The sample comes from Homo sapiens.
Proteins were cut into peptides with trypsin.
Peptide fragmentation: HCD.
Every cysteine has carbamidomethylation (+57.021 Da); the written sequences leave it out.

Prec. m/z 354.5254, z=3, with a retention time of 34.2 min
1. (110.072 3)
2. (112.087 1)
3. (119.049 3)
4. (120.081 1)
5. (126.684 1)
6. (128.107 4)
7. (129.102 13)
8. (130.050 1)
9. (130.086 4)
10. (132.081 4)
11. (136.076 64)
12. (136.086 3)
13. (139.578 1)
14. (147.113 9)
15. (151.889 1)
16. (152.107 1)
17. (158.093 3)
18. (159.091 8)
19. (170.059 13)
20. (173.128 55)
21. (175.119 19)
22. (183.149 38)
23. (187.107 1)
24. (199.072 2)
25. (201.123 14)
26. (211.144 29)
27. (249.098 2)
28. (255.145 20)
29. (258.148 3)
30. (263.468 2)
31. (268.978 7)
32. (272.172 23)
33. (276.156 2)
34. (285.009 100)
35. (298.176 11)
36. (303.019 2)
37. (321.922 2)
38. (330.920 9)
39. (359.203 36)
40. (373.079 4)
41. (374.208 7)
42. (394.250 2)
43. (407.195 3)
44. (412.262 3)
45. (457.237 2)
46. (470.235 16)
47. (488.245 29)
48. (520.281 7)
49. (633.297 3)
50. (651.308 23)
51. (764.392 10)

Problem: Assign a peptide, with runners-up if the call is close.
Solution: TVPLYESPR (high)

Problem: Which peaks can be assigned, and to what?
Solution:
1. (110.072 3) unknown
2. (112.087 1) imm(R-NH3)
3. (119.049 3) unknown
4. (120.081 1) unknown
5. (126.684 1) unknown
6. (128.107 4) unknown
7. (129.102 13) unknown
8. (130.050 1) unknown
9. (130.086 4) unknown
10. (132.081 4) unknown
11. (136.076 64) imm(Y)
12. (136.086 3) unknown
13. (139.578 1) unknown
14. (147.113 9) unknown
15. (151.889 1) unknown
16. (152.107 1) unknown
17. (158.093 3) y1-NH3
18. (159.091 8) unknown
19. (170.059 13) unknown
20. (173.128 55) a2
21. (175.119 19) y1
22. (183.149 38) internal PL-CO
23. (187.107 1) unknown
24. (199.072 2) unknown
25. (201.123 14) b2
26. (211.144 29) internal PL
27. (249.098 2) unknown
28. (255.145 20) y2-NH3
29. (258.148 3) unknown
30. (263.468 2) unknown
31. (268.978 7) unknown
32. (272.172 23) y2
33. (276.156 2) unknown
34. (285.009 100) unknown
35. (298.176 11) b3
36. (303.019 2) unknown
37. (321.922 2) unknown
38. (330.920 9) unknown
39. (359.203 36) y3
40. (373.079 4) unknown
41. (374.208 7) internal PLY
42. (394.250 2) unknown
43. (407.195 3) unknown
44. (412.262 3) unknown
45. (457.237 2) unknown
46. (470.235 16) y4-H2O
47. (488.245 29) y4
48. (520.281 7) unknown
49. (633.297 3) y5-H2O
50. (651.308 23) y5
51. (764.392 10) y6

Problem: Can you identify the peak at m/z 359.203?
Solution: Peak m/z 359.203 -> y3: the last 3 residues (SPR), charge 1+.

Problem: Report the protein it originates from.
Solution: DNA damage-binding protein 1 (DDB1, Q16531), residues 714 to 722.

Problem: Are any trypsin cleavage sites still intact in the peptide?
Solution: There are none.